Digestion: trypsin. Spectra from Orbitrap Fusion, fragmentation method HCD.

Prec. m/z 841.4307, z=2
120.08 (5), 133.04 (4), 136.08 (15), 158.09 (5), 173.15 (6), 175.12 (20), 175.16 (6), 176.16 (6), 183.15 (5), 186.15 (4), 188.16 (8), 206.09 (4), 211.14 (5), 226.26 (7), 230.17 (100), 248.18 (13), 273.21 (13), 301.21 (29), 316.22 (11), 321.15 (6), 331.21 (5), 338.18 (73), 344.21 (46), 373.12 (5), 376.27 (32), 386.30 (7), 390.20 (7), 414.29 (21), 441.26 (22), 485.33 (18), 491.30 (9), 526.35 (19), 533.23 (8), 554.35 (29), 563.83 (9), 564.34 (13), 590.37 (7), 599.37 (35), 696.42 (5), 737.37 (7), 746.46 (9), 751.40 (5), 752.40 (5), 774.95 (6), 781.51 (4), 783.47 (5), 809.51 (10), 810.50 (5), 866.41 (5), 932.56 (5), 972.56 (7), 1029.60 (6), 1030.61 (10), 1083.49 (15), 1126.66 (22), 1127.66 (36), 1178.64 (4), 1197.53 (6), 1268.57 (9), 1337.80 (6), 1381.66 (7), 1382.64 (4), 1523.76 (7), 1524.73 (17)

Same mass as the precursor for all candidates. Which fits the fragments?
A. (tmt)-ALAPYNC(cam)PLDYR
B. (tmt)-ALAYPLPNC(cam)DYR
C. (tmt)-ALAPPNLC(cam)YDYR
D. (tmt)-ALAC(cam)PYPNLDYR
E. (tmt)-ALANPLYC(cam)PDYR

Candidate E, (tmt)-ALANPLYC(cam)PDYR. b and y ions with a match: 8 for A, 8 for B, 8 for C, 8 for D and 13 for E.

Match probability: 99%
Explained peaks: 133.04 = imm C(cam), 136.08 = imm Y, 158.09 = y1-NH3+, 175.12 = y1+, 230.17 = tag ion, 273.21 = a1+, 301.21 = b1+, 321.15 = y2-NH3+, 338.18 = y2+, 373.12 = C(cam)PD internal, 386.30 = a2+, 414.29 = b2+, 485.33 = b3+, 533.23 = y4-NH3+, 599.37 = b4+, 696.42 = b5+, 781.51 = a6+, 809.51 = b6+, 972.56 = b7+, 1083.49 = y8+, 1197.53 = y9+, 1268.57 = y10+, 1381.66 = y11+